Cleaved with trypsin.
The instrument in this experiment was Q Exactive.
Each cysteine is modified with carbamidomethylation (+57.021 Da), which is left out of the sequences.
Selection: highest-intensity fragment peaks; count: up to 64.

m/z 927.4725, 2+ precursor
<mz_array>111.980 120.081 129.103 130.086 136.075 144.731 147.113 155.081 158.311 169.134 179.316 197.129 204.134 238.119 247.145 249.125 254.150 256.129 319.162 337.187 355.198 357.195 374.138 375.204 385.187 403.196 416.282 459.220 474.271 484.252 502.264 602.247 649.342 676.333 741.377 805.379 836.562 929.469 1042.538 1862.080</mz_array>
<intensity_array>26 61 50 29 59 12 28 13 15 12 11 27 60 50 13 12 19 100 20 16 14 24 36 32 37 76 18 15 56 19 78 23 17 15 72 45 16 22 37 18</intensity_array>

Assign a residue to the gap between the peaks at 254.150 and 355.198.
That is a gap of 101.048, so it matches threonine (T) (residue mass 101.048).

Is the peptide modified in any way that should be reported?
Yes, list oxidation on M12.

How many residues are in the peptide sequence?
Length: 17 residues.

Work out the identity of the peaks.
256.129 [int PGT], 502.264 [b5], 403.196 [int PGTF], 741.377 [y13-H2O++], 120.081 [imm. F], 204.134 [y2], 474.271 [a5], 129.103 [y1-H2O], 238.119 [int PGT-H2O], 805.379 [y7], 1042.538 [y10-CH4SO], 374.138 [int PM[Oxidation]E], 130.086 [y1-NH3], 147.113 [y1], 197.129 [b2], 602.247 [int PM[Oxidation]EID], 319.162 [y3], 254.150 [b3], 484.252 [b5-H2O], 337.187 [b4-H2O], 355.198 [b4], 169.134 [a2]

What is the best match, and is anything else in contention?
1. VPGTFVFLSTPM[Oxidation]EIDGK (confidence 0.99)

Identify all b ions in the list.
b2, b3, b4 and b5.

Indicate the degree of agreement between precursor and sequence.
Since the calculated m/z is 927.4713, the error works out to +1.3 ppm.

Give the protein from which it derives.
M20/M25/M40 family peptidase (TPE_0674, S5ZST7, Treponema pedis), residues 341 to 357.

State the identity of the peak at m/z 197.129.
What appears at m/z 197.129 is b2, namely the first 2 residues (VP), charge 1+.